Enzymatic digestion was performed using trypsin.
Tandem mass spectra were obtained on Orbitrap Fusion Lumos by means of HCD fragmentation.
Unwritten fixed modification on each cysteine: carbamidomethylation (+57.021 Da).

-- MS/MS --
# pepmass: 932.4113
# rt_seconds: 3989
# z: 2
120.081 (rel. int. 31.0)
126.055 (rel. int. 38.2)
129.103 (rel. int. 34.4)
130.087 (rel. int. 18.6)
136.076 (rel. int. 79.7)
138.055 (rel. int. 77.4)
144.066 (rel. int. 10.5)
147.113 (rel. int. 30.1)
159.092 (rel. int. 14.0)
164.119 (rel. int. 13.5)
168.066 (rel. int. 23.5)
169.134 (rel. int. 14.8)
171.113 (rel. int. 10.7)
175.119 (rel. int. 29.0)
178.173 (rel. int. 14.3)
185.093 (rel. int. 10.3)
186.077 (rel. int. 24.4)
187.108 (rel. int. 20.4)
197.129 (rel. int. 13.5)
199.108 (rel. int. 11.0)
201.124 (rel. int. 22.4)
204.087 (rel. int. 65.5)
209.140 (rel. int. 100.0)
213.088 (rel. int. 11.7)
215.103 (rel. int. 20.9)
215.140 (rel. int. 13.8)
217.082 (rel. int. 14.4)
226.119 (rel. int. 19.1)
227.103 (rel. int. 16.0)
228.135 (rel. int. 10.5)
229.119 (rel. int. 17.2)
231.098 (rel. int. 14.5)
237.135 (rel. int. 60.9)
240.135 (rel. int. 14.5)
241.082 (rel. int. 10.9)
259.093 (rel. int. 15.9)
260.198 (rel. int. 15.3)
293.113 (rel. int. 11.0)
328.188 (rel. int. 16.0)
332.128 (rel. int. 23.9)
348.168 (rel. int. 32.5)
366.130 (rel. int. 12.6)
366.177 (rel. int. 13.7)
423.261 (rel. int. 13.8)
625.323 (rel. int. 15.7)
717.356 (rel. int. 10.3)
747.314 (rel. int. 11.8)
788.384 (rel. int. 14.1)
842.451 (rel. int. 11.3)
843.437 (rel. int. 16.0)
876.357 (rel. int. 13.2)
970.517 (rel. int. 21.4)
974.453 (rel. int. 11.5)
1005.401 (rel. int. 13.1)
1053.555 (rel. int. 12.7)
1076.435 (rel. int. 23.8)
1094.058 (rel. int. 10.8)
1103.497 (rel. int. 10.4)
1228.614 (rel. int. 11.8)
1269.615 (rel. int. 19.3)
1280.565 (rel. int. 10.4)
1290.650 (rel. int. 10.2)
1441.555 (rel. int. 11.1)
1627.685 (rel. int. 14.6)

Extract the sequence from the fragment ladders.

With a charge of 2+, the precursor at m/z 932.4113 amounts to 1862.808 Da as a neutral molecule.

y ladder (C-terminus first), start = water + proton (19.018):
y1 147.113: +128.095 = K
y2 260.198: +113.085 = L/I
y3 423.261: +163.063 = Y
y5 625.323: +202.062 = possibly A + M, or D + S
y6 788.384: +163.061 = Y
y? 1280.565: +492.181 = residues not identified by this step
y? 1627.685: +347.120 = residues not identified by this step
From the last y ion up to MH+: 236.13 = possibly H + V

b series from the N-terminal end, starting value H+ (1.007):
b2 237.135: +236.128 = possibly H + V
b3 366.177: +129.042 = possibly E
b? 747.314: +381.137 = residues not identified by this step
b? 876.357: +129.043 = E
b? 1005.401: +129.044 = E
b? 1076.435: +71.034 = A
b? 1441.555: +365.120 = residues not identified by this step
From the final b ion to the whole peptide (MH+ minus water): 404.25 = residues not identified by this step

b 366.177 plus y 1280.565 differs from the neutral mass plus two protons by 218.08 = possibly A + M(+15.99), or M + S
b 747.314 plus y 1280.565 differs from the neutral mass plus two protons by 163.06 = Y

So far the sequence reads <gap 236.128><gap 129.042><gap 218.08>YEEAY<gap 202.062>YLK, with masses in place of the unread parts. L is written for L/I.

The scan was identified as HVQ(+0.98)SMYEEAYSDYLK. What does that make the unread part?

HV weighs 236.127, for the gap of 236.128.
Q(+0.98) weighs 129.043, for the gap of 129.042.
SM weighs 218.073, for the gap of 218.08.
SD weighs 202.059, for the gap of 202.062.
The whole peptide comes to 1862.803 Da, against 1862.808 measured.

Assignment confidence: 0.99
Peak labels: y1-H2O = 129.103, y1-NH3 = 130.087, Y immonium = 136.076, y1 = 147.113, a2 = 209.140, b2 = 237.135, y2 = 260.198, b3-H2O = 348.168, internal YSD = 366.130, b3 = 366.177, y3 = 423.261, y5 = 625.323, b6 = 747.314, y6 = 788.384, b7 = 876.357, b8 = 1005.401, b9 = 1076.435, y10 = 1280.565, b12 = 1441.555, y13 = 1627.685